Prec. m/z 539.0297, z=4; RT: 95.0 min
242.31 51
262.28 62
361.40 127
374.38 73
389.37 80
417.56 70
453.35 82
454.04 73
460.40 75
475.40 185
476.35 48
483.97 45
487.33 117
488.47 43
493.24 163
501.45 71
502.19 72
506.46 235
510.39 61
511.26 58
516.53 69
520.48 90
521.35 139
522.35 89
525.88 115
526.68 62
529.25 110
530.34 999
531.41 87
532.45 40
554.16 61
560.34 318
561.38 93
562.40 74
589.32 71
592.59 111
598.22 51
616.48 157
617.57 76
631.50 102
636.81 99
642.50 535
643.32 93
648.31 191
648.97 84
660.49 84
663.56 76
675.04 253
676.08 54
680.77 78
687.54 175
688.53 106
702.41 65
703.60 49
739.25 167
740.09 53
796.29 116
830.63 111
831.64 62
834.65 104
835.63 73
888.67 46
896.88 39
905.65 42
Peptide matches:
* IPPYHYIHVLDQNSNVSR selected as M+1 [fairly confident, 90%]
Modified residues: none | Molecular formula: C97H146N28O28 | Matched intensity: 23% | Backbone bonds with an ion: 7 of 17 | Order taken from the database: I1-P2, P3-D11, S17-R18
Peak labels: 262.28 -> y2, 361.40 -> y3, 475.40 -> y4, 476.35 -> y4 M+1, 493.24 -> b12 3+, 560.34 -> b14 3+, 648.31 -> y16 3+, 675.04 -> b11 2+, 739.25 -> b12 2+, 796.29 -> b13 2+, 830.63 -> b14-H2O 2+

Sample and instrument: This sample is of Homo sapiens origin. Sample details: material: carotid atherosclerotic plaque tissue; clinical group: carotid atherosclerosis; method: SDS-PAGE in-gel tryptic digest, label-free LC-MS/MS; fraction: gel band 5. Protein digestion was performed with trypsin. MS2 fragmentation method: CID. The fragment scans are low resolution (about ±0.5 m/z).